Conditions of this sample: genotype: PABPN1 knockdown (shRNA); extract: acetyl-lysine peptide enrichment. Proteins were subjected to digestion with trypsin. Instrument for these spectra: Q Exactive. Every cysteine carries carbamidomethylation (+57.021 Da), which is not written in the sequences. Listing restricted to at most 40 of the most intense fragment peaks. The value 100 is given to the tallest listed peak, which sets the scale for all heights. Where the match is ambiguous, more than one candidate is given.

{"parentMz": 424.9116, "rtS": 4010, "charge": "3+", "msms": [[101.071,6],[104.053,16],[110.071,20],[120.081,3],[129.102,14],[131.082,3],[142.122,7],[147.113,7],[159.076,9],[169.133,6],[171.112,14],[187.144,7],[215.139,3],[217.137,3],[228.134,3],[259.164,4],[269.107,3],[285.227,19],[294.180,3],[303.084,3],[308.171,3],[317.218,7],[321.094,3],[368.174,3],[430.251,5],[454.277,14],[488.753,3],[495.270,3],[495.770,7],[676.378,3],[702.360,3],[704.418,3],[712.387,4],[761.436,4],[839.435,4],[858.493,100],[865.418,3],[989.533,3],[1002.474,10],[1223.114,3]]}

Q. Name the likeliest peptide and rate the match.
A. IGIMPGHIHK[+42.0106]K
Probability: 0.99

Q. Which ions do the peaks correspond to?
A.
104.053  imm(M)
110.071  imm(H)
129.102  y1-H2O
147.113  y1
171.112  b2
308.171  internal-HK[+42.0106]
317.218  y2
454.277  y3
495.270  y8++
704.418  y5
712.387  internal-PGHIHK[+42.0106]
761.436  y6
858.493  y7
989.533  y8

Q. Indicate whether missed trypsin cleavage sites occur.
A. It has none.

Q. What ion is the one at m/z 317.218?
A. The m/z 317.218 peak is y2, meaning the last 2 residues (KK), charge 1+.